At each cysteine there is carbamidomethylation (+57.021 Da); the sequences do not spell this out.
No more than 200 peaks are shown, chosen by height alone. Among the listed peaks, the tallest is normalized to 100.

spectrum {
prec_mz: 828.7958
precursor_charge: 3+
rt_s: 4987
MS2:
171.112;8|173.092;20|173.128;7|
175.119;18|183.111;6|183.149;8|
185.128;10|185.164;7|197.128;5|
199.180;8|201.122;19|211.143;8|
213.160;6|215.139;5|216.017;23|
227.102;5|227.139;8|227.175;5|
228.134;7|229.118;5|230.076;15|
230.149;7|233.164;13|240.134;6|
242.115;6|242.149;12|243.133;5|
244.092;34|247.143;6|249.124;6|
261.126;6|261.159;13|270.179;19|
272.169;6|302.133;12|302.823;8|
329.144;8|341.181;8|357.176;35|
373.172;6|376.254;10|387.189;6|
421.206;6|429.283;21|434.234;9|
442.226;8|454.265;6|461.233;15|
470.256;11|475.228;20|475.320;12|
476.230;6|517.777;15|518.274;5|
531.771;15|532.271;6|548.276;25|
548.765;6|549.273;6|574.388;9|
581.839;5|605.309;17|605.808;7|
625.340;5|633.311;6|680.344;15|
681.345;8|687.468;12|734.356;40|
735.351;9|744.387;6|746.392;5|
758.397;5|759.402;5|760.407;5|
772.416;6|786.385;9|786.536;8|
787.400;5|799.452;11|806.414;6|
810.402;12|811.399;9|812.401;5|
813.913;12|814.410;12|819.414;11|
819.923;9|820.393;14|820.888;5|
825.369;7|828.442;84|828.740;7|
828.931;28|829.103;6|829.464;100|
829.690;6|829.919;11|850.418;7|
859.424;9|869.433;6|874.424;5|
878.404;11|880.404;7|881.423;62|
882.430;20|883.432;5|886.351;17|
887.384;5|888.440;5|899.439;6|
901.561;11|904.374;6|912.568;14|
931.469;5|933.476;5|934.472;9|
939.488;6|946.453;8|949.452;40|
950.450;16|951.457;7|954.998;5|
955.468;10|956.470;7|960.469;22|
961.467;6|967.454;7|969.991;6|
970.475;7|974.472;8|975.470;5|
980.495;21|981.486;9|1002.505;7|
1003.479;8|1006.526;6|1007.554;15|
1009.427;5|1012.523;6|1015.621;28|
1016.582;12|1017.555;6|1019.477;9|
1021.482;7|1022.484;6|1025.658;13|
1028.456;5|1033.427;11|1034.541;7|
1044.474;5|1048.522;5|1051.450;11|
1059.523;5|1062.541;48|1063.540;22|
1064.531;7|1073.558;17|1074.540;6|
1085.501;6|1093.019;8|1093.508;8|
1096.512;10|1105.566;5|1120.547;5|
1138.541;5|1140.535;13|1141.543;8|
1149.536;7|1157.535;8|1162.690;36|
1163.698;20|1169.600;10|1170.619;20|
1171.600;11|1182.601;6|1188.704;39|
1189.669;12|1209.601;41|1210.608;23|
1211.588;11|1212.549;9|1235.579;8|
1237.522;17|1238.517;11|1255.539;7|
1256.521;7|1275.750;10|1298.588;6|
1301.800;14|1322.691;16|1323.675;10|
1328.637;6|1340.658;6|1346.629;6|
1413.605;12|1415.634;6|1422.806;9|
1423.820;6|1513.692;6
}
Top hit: IASRPTCYLFLFNDVLVVTKK
Chance of being right: 0.99
PTMs: only the fixed ones | Mass error: +1.8 ppm | Explained intensity: 22% | Bonds covered: 14 of 20 | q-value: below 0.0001 | Observed mass: 2483.366 Da | Residues the ladder does not order: I1-A2, S3-C7
Ions assigned: 1062.541 is b9, 1209.601 is b10, 949.452 is b8, 1162.690 is y10, 1015.621 is y9, 1210.608 is b10 isotope, 1063.540 is b9 isotope, 475.228 is b8++, 1163.698 is y10 isotope, 605.309 is b10++, 950.450 is b8 isotope, 1322.691 is b11, 531.771 is b9++, 475.320 is y4, 687.468 is y6, 901.561 is y8, 1275.750 is y11, 185.128 is b2, 376.254 is y3, 574.388 is y5, 1422.806 is y12, 786.385 is b7, 786.536 is y7, 329.144 is int(NDV), 442.226 is int(NDVL), 605.808 is b10++ isotope, 1034.541 is a9, 951.457 is b8 2nd isotope, 1423.820 is y12 isotope, 532.271 is b9++ isotope, 899.439 is b15++, 1105.566 is b19++, 758.397 is a7, 759.402 is a7 isotope, 581.839 is y10++
Probably mixed in: TAEFFLQHVDSACVFWNASTR (3+, m/z 829.39): 173.092 is b2, 175.119 is y1, 302.133 is b3, 434.234 is y4, 548.276 is y5, 734.356 is y6, 881.423 is y7, 974.472 is b8, 980.495 is y8, 1298.588 is y11, 1346.629 is b12, 1413.605 is y12

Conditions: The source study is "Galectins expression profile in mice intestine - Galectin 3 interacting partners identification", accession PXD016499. The sample under study is from Mus musculus. Experimental condition: strain: C57BL/6; material: jejunum enterocytes. The enzyme used for digestion was trypsin. Fragmentation was carried out by HCD.